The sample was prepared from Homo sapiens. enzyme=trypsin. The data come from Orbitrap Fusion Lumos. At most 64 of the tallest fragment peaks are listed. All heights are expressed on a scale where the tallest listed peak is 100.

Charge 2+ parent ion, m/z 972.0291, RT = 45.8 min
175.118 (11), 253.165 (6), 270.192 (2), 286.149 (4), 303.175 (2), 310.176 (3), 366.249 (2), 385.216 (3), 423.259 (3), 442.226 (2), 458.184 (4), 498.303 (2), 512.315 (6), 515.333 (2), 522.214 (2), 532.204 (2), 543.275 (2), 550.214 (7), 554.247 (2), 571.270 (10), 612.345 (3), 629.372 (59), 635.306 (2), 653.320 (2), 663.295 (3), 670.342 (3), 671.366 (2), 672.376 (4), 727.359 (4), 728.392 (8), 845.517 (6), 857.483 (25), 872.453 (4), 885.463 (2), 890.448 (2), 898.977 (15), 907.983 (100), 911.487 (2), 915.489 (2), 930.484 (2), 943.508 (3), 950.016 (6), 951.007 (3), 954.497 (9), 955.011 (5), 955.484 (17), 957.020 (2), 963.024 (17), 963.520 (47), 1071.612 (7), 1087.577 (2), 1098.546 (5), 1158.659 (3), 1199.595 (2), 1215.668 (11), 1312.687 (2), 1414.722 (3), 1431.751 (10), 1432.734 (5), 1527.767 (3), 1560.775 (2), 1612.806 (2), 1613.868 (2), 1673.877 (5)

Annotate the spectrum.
{"845.517": "y7", "1071.612": "y9", "1158.659": "y10", "1215.668": "y11", "1431.751": "y13", "1560.775": "y14", "1673.877": "y15", "915.489": "y16^2+", "270.192": "b2", "512.315": "b4", "728.392": "b6", "872.453": "b8", "1098.546": "b10", "1199.595": "b11", "1312.687": "b12", "1527.767": "b14", "898.977": "b16^2+", "1414.722": "y13-17", "253.165": "b2-17", "366.249": "b3-17", "890.448": "b16-17^2+", "963.024": "precursor-18^2+", "963.520": "precursor-17^2+"}

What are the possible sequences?
1. LRLESEGSPETLTNLRK: 99%

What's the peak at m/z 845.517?
m/z: 845.517 | Ion: y7 | Description: the last 7 residues (TLTNLRK), charge 1+

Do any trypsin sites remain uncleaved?
The number of missed sites is 2: after R2 and R16.